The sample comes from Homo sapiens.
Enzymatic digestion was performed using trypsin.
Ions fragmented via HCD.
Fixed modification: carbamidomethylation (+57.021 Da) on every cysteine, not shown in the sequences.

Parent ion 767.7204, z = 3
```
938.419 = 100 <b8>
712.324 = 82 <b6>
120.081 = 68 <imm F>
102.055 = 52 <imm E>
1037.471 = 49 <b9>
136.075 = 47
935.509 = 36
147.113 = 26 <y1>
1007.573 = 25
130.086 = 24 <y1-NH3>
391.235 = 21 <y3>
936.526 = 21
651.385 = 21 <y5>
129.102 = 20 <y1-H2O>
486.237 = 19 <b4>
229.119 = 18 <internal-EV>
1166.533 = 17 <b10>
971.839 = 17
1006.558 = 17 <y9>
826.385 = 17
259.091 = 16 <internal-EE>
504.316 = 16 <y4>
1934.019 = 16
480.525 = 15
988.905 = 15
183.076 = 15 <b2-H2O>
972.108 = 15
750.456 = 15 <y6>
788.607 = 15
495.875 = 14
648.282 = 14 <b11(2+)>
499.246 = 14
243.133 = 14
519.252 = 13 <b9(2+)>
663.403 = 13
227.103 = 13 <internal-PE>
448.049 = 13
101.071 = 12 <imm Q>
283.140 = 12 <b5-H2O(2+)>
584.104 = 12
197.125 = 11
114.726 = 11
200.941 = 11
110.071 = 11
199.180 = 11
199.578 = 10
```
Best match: (ac)-ASERPEPEVEEAGQVFLLMK
Match confidence: near certain
Mods: acetylation on the N-terminus | Elemental formula: C101H161N25O34S | Calculated monoisotopic mass: 2300.1358 Da | Precursor error: +1.5 ppm | Bonds covered: 11 of 19 | Protein's organism: Homo sapiens